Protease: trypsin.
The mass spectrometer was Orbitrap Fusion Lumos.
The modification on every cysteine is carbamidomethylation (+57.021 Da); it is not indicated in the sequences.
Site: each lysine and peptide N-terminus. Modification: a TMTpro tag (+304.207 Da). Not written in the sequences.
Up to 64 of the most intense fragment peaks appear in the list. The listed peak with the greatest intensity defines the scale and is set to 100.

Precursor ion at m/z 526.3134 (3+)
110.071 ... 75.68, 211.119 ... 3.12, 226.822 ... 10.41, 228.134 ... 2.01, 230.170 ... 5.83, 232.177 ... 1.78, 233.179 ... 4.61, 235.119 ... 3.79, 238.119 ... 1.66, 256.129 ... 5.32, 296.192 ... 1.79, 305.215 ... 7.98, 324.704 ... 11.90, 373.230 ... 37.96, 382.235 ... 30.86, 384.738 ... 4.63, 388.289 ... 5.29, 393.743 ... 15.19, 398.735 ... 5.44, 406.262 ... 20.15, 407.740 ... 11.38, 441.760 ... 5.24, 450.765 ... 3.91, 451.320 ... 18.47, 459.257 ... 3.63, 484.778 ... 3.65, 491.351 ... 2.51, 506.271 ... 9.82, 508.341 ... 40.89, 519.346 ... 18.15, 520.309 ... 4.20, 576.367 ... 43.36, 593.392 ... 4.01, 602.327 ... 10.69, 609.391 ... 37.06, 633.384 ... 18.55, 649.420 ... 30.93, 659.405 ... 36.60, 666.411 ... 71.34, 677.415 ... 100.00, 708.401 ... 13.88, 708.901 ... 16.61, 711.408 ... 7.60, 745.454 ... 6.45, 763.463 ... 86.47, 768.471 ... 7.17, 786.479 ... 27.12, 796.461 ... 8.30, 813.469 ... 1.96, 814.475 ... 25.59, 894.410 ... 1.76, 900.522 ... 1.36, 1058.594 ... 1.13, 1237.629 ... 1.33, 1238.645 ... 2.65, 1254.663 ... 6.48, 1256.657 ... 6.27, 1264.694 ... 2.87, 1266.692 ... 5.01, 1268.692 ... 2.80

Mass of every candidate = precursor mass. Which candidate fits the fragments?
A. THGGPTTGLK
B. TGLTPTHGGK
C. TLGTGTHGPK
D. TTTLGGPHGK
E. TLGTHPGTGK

Candidate E.

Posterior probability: 99%
Peak labels: 110.071: imm. H, 235.119: internal HP, 238.119: internal PGT-H2O, 256.129: internal PGT, 296.192: y3-H2O++, 305.215: tag ion, 324.704: y4-H2O++, 373.230: y5-H2O++, 382.235: y5++, 398.735: b5-H2O++, 406.262: b1+, 407.740: b5++, 441.760: y6-H2O++, 450.765: y6++, 451.320: y1+, 484.778: b7++, 491.351: a2+, 508.341: y2+, 519.346: b2+, 520.309: prec-H2O+++, 576.367: b3+, 609.391: y3+, 649.420: a4+, 659.405: b4-H2O+, 666.411: y4+, 677.415: b4+, 745.454: y5-H2O+, 763.463: y5+, 786.479: a5+, 796.461: b5-H2O+, 814.475: b5+, 900.522: y6+, 1058.594: y8+